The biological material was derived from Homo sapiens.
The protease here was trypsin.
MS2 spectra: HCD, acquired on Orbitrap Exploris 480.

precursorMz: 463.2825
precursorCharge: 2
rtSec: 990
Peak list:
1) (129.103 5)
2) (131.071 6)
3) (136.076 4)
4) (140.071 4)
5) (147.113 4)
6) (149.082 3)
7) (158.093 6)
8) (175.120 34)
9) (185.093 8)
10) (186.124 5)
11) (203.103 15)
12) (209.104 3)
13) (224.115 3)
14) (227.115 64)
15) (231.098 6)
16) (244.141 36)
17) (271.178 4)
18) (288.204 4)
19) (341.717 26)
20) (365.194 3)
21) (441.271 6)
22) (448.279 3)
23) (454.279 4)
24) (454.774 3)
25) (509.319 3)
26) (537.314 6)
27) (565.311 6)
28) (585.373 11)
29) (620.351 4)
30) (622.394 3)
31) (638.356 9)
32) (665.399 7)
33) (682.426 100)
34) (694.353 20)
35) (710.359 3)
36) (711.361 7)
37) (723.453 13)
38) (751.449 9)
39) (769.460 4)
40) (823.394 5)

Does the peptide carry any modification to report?
Nope.

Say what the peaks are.
y6	682.426
b2-NH3	227.115
b2	244.141
y1	175.120
y6 2+	341.717
a7	723.453
y5	585.373
b7	751.449
y6-NH3	665.399
y1-NH3	158.093
b5	537.314
prec-H2O 2+	454.279
y2-NH3	271.178
b6-H2O	620.351
y2	288.204
a5	509.319
prec-NH3 2+	454.774

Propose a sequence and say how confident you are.
SRPPVTLR, 99%

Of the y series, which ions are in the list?
y1, y2, y5 and y6.

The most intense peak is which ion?
The identity of the m/z 682.426 peak is y6: the last 6 residues (PPVTLR), charge 1+.

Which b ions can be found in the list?
b2, b5 and b7.

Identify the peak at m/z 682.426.
The ion y6 accounts for m/z 682.426: the last 6 residues (PPVTLR), charge 1+.